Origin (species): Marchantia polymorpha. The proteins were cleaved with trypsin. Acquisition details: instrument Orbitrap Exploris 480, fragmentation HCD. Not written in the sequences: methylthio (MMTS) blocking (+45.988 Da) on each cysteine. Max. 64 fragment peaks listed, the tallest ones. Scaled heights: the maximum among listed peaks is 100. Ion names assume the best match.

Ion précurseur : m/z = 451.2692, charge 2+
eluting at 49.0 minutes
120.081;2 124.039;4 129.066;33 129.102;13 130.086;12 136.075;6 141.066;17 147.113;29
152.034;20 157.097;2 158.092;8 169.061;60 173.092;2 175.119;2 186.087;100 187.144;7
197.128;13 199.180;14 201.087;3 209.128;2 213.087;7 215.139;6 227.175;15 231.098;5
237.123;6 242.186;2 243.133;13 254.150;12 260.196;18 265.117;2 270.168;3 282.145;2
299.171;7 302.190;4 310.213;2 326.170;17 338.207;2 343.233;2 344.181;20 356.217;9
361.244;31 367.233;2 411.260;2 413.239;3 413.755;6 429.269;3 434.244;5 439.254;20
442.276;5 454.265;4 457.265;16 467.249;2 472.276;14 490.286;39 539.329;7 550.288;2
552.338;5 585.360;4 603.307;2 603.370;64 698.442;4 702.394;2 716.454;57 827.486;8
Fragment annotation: {"129.102": "y1-H2O", "130.086": "y1-NH3", "147.113": "y1", "158.092": "a2", "169.061": "b2-NH3", "186.087": "b2", "187.144": "TI-CO internal", "197.128": "TI-H2O internal", "199.180": "II-CO internal", "213.087": "ET-H2O internal", "215.139": "TI internal", "227.175": "II internal", "231.098": "ET internal", "242.186": "y2-H2O", "243.133": "IE internal", "260.196": "y2", "282.145": "b3-NH3", "299.171": "b3", "302.190": "y5 2+", "326.170": "IET-H2O internal", "338.207": "IIE-H2O internal", "343.233": "y3-H2O", "344.181": "IET internal", "356.217": "IIE internal", "361.244": "y3", "413.755": "y7-H2O 2+", "457.265": "IIET internal", "472.276": "y4-H2O", "490.286": "y4", "585.360": "y5-H2O", "603.370": "y5", "698.442": "y6-H2O", "716.454": "y6", "827.486": "y7-NH3"}
Match: GQIIETIK
Probability: 99%
Mods: none | Elemental formula: C40H72N10O13 | Monoisotopic mass: 900.5280 Da | Explained intensity: 78% | Bond coverage: 6 of 7 | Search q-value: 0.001 | Measured neutral mass: 900.524 Da | Order not fixed by the main ion series: G1-Q2